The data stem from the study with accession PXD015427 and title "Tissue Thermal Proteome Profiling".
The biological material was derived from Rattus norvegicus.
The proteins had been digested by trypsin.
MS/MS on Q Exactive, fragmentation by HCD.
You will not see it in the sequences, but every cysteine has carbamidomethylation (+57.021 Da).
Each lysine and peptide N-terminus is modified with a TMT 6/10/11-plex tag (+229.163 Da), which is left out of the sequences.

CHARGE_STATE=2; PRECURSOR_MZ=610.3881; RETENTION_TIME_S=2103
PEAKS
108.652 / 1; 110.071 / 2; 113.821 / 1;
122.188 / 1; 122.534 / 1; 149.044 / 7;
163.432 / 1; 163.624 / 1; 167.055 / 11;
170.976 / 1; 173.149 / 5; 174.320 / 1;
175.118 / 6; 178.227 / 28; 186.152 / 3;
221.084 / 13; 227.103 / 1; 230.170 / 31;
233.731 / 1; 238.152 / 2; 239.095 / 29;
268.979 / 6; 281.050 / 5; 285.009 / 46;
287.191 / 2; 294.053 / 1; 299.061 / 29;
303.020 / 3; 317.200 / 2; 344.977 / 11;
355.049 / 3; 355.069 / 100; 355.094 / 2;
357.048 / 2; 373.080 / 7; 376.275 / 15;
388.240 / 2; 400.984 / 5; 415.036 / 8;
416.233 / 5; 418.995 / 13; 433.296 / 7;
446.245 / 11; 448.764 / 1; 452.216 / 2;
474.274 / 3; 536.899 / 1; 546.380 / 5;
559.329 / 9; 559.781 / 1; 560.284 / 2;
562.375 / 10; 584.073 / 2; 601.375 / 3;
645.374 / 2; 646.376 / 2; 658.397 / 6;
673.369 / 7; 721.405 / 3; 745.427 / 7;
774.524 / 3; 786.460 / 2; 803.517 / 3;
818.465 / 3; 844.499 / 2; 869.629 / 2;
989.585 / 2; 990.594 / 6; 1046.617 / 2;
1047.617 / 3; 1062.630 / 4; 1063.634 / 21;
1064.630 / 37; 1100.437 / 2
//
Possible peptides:
1) SEIVSVK, probability 90%
Chemical formula: C49[13C]8H100N10[15N]2O16
Backbone bonds with an ion: 6 of 6
Species: Rattus norvegicus
Measured neutral mass: 1218.762 Da
What each peak is:
* 230.170 = intact tag
* 317.200 = b1
* 376.275 = y1
* 446.245 = b2
* 559.329 = b3
* 562.375 = y3
* 601.375 = prec-H2O^2+
* 658.397 = b4
* 745.427 = b5
* 774.524 = y5
* 844.499 = b6
Further peaks fit a co-eluting peptide: GESGILGK [z=2] - b2 416.233, y2 433.296, y3 546.380, b4 560.284, b5 673.369, b6 786.460, y6 803.517